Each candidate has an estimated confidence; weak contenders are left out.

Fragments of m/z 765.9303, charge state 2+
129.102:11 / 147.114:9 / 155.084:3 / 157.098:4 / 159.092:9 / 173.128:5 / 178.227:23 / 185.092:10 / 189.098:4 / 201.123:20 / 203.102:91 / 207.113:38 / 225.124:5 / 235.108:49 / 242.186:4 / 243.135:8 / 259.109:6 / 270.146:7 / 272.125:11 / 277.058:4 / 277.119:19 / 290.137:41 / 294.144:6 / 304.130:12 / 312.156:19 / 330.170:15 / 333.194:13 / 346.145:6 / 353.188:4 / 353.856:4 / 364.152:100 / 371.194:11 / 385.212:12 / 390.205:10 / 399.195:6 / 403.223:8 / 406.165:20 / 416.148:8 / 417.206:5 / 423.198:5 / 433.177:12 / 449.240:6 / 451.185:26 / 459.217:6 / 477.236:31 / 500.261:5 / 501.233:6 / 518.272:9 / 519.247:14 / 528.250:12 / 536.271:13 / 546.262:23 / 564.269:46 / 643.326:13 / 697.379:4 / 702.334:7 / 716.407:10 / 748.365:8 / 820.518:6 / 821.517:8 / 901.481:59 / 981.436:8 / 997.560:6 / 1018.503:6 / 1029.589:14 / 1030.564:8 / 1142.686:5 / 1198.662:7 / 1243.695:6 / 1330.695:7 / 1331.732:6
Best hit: VTSTLKPLTQEWK, very strong, 99%
PTMs: none; Elemental formula: C70H115N17O21; Calculated mass: 1529.8453 Da; Share of listed intensity explained: 17%; Bond coverage: 7 of 12; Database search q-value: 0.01; Stretches of unproven order: T4-L5, P7-E11
Interpreted peaks: 129.10: y1-H2O | 147.11: y1 | 159.09: W immonium | 173.13: a2 | 201.12: b2 | 270.15: b3-H2O | 333.19: y2 | 371.19: b4-H2O | 716.41: y12++ | 901.48: y7 | 1029.59: y8 | 1198.66: b11 | 1243.70: y10

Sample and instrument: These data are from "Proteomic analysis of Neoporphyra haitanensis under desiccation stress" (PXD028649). Sample from Pyropia haitanensis. Sample details: material: thalli; treatment: hydrated (control). Protease: trypsin. Instrument used: Orbitrap Fusion Lumos. Fragmentation used: HCD.